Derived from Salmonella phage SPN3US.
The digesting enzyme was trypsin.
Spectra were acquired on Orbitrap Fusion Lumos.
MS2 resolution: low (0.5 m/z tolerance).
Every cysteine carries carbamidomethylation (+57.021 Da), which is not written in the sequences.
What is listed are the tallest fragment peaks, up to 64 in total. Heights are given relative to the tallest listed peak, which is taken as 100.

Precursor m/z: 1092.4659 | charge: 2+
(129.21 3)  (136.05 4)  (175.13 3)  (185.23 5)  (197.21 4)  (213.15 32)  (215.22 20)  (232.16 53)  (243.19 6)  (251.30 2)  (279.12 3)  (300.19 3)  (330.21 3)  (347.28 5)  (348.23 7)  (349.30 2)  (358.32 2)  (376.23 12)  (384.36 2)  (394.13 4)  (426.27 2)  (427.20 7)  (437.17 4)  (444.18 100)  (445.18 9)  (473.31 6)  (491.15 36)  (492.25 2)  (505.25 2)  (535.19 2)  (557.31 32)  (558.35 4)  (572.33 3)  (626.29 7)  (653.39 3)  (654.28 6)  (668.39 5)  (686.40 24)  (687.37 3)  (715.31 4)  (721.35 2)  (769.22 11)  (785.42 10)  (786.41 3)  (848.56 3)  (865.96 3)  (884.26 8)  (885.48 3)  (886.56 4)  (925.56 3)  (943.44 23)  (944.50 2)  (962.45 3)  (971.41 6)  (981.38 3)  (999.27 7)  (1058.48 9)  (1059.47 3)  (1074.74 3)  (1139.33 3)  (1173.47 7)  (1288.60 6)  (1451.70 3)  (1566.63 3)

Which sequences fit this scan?
ELPDYDYDDDGTVEIPDGR - high, 99%

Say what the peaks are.
136.05	immonium Y
175.13	y1
215.22	a2
232.16	y2
243.19	b2
330.21	y3-17
347.28	y3
426.27	y4-18
437.17	b4-18
444.18	y4
445.18	y4 M+1
557.31	y5
558.35	y5 M+1
668.39	y6-18
686.40	y6
687.37	y6 M+1
715.31	b6-18
785.42	y7
786.41	y7 M+1
886.56	y8
925.56	y9-18
943.44	y9
944.50	y9 M+1
971.41	y17^2
1058.48	y10
1059.47	y10 M+1
1173.47	y11
1288.60	y12
1451.70	y13
1566.63	y14